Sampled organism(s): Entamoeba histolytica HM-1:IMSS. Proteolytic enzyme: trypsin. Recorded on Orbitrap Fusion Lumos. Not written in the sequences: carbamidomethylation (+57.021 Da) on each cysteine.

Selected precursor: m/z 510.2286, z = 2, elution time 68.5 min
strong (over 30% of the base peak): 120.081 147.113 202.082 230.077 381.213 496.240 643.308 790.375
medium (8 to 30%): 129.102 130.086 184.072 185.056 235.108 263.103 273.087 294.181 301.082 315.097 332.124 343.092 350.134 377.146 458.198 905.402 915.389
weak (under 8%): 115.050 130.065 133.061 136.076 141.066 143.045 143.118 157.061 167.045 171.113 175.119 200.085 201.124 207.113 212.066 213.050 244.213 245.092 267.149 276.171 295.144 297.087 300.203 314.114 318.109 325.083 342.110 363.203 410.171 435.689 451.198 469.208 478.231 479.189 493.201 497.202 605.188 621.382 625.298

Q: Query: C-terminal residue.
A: Residue: lysine (K).

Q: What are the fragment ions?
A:
- y_1, 147.113
- y_2, 294.181
- y_3, 381.213
- y_4, 496.240
- y_5, 643.308
- y_6, 790.375
- y_7, 905.402
- b_2, 230.077
- b_3, 377.146
- y_1-H2O, 129.102
- y_1-NH3, 130.086
- y_2-H2O, 276.171
- y_3-H2O, 363.203
- y_4-H2O, 478.231
- y_5-H2O, 625.298
- b_2-H2O, 212.066
- b_2-NH3, 213.050
- a_2, 202.082
- internal SF-CO, 207.113
- internal SF, 235.108
- internal DF, 263.103
- internal FF-CO, 267.149
- internal FF, 295.144
- internal FDS-H2O, 332.124
- internal FDS, 350.134
- internal DFF, 410.171
- internal FFDS, 497.202
- F immonium, 120.081

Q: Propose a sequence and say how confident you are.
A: NDFFDSFK, probability 0.99

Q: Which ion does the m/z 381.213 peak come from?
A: The peak at m/z 381.213 belongs to y_3, i.e. the last 3 residues (SFK), charge 1+.

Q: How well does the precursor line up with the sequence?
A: From the calculated m/z, 510.2271, an error of +3.0 ppm follows.

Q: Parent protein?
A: PCI domain containing protein (EHI_174890, C4LZL4), residues 247 to 254.